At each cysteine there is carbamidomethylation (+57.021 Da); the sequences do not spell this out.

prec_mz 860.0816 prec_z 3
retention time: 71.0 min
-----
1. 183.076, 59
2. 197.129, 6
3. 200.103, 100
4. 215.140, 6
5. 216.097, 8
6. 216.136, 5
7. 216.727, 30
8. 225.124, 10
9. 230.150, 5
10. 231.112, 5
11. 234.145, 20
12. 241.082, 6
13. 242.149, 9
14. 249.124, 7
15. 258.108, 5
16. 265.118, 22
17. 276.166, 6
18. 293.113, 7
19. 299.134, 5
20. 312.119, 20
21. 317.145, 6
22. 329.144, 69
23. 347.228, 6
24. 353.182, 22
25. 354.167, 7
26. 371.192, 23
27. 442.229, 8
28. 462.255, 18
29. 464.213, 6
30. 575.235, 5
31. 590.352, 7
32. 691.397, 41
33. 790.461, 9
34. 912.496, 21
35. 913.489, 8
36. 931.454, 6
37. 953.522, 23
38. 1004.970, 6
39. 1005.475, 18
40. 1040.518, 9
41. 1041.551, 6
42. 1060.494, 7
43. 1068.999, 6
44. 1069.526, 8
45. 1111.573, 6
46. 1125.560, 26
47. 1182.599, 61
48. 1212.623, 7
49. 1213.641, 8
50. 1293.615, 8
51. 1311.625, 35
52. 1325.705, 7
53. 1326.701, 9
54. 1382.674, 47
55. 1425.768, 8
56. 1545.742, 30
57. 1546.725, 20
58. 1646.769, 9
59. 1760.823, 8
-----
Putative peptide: AQELQFTNTYAEGGDYVTKDISK - very strong
Modifications: none
Precursor error: -0.2 ppm
Cleavages seen: 19 of 22
From protein: Cell division protein FtsA (ftsA, A0AAX1JZP4)
Neutral mass: 2577.223 Da
Order not fixed by the main ion series: A1-Q2, G14-D15, S22-K23
Fragment assignments: 183.076 = b2-NH3; 200.103 = b2; 216.097 = internal TN; 216.136 = y2-H2O; 230.150 = internal TK; 231.112 = internal FT-H2O; 234.145 = y2; 242.149 = internal LQ; 249.124 = internal FT; 258.108 = internal QE; 265.118 = internal TY; 299.134 = internal TNT-H2O; 312.119 = b3-NH3; 317.145 = internal TNT; 329.144 = b3; 347.228 = y3; 353.182 = internal QEL-H2O; 371.192 = internal QEL; 442.229 = b4; 462.255 = y4; 464.213 = internal FTNT; 590.352 = y5; 691.397 = y6; 790.461 = y7; 931.454 = y17++; 953.522 = y8; 1004.970 = y18++; 1060.494 = y19-NH3++; 1068.999 = y19++; 1125.560 = y10; 1182.599 = y11; 1293.615 = y12-H2O; 1311.625 = y12; 1382.674 = y13; 1545.742 = y14; 1646.769 = y15; 1760.823 = y16

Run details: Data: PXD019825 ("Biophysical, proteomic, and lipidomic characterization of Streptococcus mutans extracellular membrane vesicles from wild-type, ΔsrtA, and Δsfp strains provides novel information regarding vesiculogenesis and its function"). Sampled organism(s): Streptococcus mutans serotype C. Experimental condition: material: cytoplasmic membrane; medium: Terleckyj defined medium; genotype: srtA deletion. Digestion of the proteins employed trypsin. MS/MS acquired on Q Exactive HF.